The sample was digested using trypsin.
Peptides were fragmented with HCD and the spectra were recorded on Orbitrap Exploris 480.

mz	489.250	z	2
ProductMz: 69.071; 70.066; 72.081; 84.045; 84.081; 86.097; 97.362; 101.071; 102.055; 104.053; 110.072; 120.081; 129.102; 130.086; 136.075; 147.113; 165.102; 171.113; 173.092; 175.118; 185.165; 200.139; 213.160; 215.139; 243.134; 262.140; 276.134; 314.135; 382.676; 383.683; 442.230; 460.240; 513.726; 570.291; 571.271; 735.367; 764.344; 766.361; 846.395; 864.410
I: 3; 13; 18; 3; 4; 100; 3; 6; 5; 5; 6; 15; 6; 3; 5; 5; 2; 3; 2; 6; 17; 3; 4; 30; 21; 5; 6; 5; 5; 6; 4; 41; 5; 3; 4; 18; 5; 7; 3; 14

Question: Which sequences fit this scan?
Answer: IEFQPTDK
Estimated probability: 99%

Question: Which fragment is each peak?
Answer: 70.066 is imm P; 84.045 is imm E-H2O; 84.081 is imm K-NH3; 86.097 is imm L/I; 101.071 is imm Q; 102.055 is imm E; 120.081 is imm F; 129.102 is y1-H2O; 130.086 is y1-NH3; 147.113 is y1; 215.139 is a2; 243.134 is b2; 262.140 is y2; 276.134 is internal-FQ; 314.135 is internal-PTD; 442.230 is y4-H2O; 460.240 is y4; 570.291 is y5-H2O; 571.271 is y5-NH3; 735.367 is y6; 846.395 is y7-H2O; 864.410 is y7

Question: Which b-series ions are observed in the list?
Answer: b2.

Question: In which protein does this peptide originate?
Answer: DNA polymerase III subunit gamma/tau (dnaX, A1B872), residues 474 to 481.